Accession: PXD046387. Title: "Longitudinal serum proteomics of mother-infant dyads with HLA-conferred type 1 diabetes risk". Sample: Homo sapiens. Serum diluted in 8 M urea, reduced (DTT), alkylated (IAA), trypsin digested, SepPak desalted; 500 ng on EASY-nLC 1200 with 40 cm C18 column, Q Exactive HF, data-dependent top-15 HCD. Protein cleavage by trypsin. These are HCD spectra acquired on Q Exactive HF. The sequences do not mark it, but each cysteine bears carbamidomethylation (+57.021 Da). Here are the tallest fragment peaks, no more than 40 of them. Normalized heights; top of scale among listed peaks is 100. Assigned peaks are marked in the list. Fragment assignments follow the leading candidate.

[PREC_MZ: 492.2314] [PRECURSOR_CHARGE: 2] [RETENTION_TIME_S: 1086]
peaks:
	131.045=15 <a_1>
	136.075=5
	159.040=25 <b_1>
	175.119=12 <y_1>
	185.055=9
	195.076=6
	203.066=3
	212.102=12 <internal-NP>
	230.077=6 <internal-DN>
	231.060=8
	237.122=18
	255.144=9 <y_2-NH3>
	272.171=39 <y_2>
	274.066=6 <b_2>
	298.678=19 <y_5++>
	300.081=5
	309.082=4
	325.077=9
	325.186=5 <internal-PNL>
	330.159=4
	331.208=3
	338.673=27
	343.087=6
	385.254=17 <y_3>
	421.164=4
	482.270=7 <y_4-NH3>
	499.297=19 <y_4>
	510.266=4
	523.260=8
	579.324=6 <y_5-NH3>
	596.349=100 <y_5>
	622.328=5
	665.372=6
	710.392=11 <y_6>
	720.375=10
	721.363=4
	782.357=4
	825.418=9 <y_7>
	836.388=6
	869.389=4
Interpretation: (+43.01)-DDNPNLPR, very likely
Mods: carbamylation on the N-terminus; Formula: C39H62N14O16; Calculated monoisotopic mass: 982.4468 Da; Error: +1.4 ppm; Share of listed intensity explained: 66%; Bond coverage: 7 of 7; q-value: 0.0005; Measured neutral mass: 982.448 Da